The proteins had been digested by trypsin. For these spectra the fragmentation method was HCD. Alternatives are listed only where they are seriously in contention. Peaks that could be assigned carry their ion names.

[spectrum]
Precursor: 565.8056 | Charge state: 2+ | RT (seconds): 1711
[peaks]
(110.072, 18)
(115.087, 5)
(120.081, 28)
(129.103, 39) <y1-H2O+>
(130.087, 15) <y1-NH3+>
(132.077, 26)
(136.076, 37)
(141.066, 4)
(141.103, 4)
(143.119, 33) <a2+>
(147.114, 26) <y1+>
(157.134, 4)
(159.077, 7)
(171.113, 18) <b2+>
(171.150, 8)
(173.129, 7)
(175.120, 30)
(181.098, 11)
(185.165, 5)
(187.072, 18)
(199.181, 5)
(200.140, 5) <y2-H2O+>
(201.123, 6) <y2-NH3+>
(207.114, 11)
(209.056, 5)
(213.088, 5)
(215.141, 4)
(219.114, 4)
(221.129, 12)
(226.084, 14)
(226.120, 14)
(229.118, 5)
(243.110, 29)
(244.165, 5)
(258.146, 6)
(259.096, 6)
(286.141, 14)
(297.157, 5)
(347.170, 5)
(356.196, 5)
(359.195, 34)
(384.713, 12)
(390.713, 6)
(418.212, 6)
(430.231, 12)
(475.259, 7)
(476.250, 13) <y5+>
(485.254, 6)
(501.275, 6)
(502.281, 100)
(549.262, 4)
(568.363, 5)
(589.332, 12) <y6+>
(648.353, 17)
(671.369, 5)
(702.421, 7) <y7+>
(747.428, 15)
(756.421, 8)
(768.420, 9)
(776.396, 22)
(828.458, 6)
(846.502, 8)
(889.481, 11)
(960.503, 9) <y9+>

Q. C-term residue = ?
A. Lysine, K.

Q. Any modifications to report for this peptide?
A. Negative.

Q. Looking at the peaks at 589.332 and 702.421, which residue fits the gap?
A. A difference of 113.089 is observed; it matches leucine or isoleucine (L/I), residue mass 113.084.

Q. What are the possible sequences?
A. {"AVEEILSGNAK": "99%"}
Probable second peptide in the scan: NQIGAFAAPDK [z=2] - b2+ 243.110, b3+ 356.196, y3+ 359.195, y4+ 430.231, y8+ 776.396, y9+ 889.481